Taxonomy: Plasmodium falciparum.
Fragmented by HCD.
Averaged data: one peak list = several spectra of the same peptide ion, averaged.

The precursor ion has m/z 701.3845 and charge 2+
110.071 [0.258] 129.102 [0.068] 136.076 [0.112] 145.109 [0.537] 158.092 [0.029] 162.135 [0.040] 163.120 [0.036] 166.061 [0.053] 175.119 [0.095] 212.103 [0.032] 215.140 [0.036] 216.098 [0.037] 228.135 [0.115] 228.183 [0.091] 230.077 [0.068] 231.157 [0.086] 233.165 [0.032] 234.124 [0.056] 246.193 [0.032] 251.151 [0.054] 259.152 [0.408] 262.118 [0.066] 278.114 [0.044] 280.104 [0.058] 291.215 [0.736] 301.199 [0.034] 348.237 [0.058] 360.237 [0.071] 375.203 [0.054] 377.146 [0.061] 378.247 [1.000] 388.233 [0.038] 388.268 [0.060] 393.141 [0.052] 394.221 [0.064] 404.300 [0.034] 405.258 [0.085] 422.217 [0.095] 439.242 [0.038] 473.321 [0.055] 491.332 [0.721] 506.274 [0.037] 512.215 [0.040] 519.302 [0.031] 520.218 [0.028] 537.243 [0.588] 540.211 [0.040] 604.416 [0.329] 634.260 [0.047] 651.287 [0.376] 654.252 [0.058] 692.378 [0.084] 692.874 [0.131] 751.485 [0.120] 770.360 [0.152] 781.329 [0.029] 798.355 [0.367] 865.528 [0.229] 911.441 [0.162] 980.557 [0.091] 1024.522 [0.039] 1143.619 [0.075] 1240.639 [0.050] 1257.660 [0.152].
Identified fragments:
136.076: Imm-Y
145.109: whole tag
230.077: int(DN)
231.157: a(1)
234.124: int(NF-CO)
259.152: b(1)
262.118: int(NF)
291.215: y(1)
360.237: y(2)-H2O
375.203: int(NFI)
377.146: int(DNF)
378.247: y(2)
393.141: int(YDN)
394.221: a(2)
422.217: b(2)
473.321: y(3)-H2O
491.332: y(3)
520.218: b(3)-NH3
537.243: b(3)
540.211: int(YDNF)
604.416: y(4)
634.260: b(4)-NH3
651.287: b(4)
692.378: precursor-H2O(2+)
692.874: precursor-NH3(2+)
751.485: y(5)
770.360: a(5)
781.329: b(5)-NH3
798.355: b(5)
865.528: y(6)
911.441: b(6)
980.557: y(7)
1024.522: b(7)
1143.619: y(8)
Best hit: (itraq4)-NYDNFILSK(itraq4)
How sure: almost certain, 99%
Modified residues: an iTRAQ 4-plex tag on the N-terminus and an iTRAQ 4-plex tag on K9
Molecular formula: C59[13C]6H100N14[15N]2O18
Monoisotopic mass: 1400.7544 Da
Intensity explained: 80%
Residues the ladder does not order: none